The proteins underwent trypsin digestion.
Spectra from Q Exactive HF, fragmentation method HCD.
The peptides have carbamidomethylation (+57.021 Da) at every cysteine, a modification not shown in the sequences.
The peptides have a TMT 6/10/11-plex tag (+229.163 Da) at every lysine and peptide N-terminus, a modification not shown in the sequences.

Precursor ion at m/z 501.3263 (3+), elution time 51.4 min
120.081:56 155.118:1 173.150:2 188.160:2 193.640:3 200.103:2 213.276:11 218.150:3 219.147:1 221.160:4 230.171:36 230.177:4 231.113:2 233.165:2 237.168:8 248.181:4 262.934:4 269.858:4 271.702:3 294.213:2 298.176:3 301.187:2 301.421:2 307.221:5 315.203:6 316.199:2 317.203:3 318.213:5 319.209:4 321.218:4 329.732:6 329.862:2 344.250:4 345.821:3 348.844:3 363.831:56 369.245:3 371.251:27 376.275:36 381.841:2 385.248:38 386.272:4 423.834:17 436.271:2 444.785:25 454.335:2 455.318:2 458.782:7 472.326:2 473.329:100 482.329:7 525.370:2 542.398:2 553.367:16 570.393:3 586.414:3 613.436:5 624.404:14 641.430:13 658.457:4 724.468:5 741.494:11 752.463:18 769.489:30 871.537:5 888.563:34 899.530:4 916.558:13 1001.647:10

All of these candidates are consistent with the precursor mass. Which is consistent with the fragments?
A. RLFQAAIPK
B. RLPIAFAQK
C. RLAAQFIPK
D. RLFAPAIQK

C
Per candidate, the matched b and y ions number 8 for A, 3 for B, 13 for C and 3 for D.

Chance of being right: 0.99
Ion assignments:
  473.329 y2
  120.081 immonium F
  385.248 b5 2+
  376.275 y1
  230.171 whole tag
  888.563 a6
  769.489 b5
  752.463 b5-NH3
  553.367 b3-NH3
  624.404 b4-NH3
  641.430 b4
  916.558 b6
  741.494 a5
  237.168 y2 2+
  458.782 b6 2+
  482.329 b2-NH3
  613.436 a4
  899.530 b6-NH3
  386.272 b1
  321.218 b4 2+
  193.640 b1 2+
  570.393 b3
  586.414 y3
  200.103 internal AQ
  455.318 y2-H2O
  542.398 a3